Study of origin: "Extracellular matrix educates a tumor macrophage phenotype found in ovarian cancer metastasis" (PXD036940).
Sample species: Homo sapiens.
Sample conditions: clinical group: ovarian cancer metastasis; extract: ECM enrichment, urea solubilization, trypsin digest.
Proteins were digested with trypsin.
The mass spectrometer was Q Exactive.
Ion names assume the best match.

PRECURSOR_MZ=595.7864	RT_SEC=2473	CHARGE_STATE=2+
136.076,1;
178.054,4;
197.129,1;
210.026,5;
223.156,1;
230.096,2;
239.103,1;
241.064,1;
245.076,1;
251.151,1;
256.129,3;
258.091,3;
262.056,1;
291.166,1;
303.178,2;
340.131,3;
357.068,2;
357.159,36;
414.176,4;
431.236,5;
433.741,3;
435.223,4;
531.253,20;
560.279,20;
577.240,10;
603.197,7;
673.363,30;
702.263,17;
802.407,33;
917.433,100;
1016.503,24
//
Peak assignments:
245.08  DE internal
256.13  b3-H2O+
303.18  y2+
431.24  y3+
560.28  y4+
673.36  y5+
802.41  y6+
917.43  y7+
1016.50  y8+
Proposed sequence: SSVDELEQQR
Estimated confidence: secure, 99%
Formula: C47H79N15O21 | Monoisotopic mass: 1189.5575 Da | Error: +0.6 ppm | Matched intensity: 63% | Protein match: von Willebrand factor (VWF, P04275) | Protein positions: 1441-1450 | Organism: Homo sapiens | Observed mass: 1189.558 Da | Order taken from the database: Q9-R10